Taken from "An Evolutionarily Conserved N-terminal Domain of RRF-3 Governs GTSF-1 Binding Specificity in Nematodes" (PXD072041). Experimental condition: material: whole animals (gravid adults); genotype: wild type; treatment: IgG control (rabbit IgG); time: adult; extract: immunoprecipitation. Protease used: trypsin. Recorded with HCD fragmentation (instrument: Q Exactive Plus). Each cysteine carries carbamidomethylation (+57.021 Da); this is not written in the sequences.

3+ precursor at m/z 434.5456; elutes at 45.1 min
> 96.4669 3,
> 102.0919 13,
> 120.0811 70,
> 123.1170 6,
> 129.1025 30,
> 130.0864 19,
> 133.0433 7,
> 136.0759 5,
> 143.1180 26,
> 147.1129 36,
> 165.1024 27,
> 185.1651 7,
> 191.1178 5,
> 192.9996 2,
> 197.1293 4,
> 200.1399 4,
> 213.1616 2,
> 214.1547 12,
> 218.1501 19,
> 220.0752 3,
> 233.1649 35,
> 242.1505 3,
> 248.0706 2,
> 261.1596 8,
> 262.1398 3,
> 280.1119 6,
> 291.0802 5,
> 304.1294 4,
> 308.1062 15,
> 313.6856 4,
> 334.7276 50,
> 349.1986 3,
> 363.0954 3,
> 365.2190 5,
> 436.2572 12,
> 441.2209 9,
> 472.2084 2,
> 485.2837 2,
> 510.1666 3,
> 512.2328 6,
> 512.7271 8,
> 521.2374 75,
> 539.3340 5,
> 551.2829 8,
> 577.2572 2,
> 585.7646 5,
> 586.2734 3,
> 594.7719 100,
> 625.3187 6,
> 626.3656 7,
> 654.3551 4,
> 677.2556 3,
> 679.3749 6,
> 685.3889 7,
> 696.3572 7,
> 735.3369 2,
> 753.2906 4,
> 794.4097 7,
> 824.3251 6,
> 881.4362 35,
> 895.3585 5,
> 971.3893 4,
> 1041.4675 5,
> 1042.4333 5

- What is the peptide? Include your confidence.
  IFCSDKDAFAK
ID confidence: confident

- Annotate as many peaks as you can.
  120.0811 Imm-F
129.1025 y1-H2O
130.0864 y1-NH3
133.0433 Imm-C(cam)
147.1129 y1
200.1399 y2-H2O
218.1501 y2
220.0752 int(CS-CO)
233.1649 a2
248.0706 int(CS)
261.1596 b2
280.1119 int(FC-CO)
308.1062 int(FC)
363.0954 int(CSD)
365.2190 y3
436.2572 y4
441.2209 y8++
510.1666 int(FCSD)
512.2328 y9-H2O++
512.7271 y9-NH3++
521.2374 y9++
551.2829 y5
585.7646 y10-H2O++
594.7719 y10++
679.3749 y6
794.4097 y7
881.4362 y8
1041.4675 y9

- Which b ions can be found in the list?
  b2.

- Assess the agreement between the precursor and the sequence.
  The computed m/z is 434.5447; the error is therefore +2.1 ppm.

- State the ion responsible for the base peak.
  The annotation at m/z 594.7719 is y10++, which stands for the last 10 residues (FCSDKDAFAK), charge 2+.

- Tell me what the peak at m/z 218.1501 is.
  Ion y2 is the peak at m/z 218.1501: the last 2 residues (AK), charge 1+.